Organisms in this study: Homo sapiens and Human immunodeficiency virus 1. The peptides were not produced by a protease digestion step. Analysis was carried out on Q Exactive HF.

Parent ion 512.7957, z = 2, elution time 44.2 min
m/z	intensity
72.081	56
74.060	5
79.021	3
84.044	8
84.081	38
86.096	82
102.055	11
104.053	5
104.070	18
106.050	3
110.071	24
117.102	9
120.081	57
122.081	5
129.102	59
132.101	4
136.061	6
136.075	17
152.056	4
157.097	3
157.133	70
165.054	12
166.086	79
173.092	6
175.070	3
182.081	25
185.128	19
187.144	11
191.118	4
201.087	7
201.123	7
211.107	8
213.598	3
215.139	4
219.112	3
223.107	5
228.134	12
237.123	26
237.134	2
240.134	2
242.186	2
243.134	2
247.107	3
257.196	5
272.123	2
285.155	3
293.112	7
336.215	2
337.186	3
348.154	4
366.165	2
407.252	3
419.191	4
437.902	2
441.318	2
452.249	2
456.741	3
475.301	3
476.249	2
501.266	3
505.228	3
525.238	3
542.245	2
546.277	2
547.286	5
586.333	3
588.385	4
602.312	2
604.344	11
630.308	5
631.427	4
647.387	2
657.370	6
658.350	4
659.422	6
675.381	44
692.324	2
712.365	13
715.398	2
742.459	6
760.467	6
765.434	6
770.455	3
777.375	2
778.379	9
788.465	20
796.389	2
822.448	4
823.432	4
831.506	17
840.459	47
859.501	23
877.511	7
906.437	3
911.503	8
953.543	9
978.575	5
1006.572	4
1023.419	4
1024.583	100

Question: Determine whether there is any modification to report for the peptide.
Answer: Modifications to report: none.

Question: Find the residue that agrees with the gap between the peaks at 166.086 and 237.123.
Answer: The spacing comes out at 71.037. That corresponds to alanine (A), residue mass 71.037.

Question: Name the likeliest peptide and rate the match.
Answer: AIKKFAEAF (0.99)

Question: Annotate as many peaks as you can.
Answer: 84.04 [imm. E-18] | 84.08 [imm. K-17] | 86.10 [imm. L/I] | 102.06 [imm. E] | 120.08 [imm. F] | 157.13 [a2] | 166.09 [y1] | 173.09 [int. AE-28] | 185.13 [b2] | 201.09 [int. AE] | 219.11 [y2-18] | 237.12 [y2] | 242.19 [int. IK] | 257.20 [int. KK] | 272.12 [int. AEA] | 348.15 [y3-18] | 366.17 [y3] | 419.19 [y4-18] | 441.32 [b4] | 475.30 [int. KKFA] | 476.25 [int. KFAE] | 588.39 [b5] | 631.43 [a6] | 659.42 [b6] | 712.37 [y6] | 760.47 [a7] | 770.46 [b7-18] | 788.47 [b7] | 822.45 [y7-18] | 823.43 [y7-17] | 831.51 [a8] | 840.46 [y7] | 859.50 [b8] | 953.54 [y8] | 1024.58 [p]

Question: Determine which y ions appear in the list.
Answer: y1, y2, y3, y6, y7 and y8.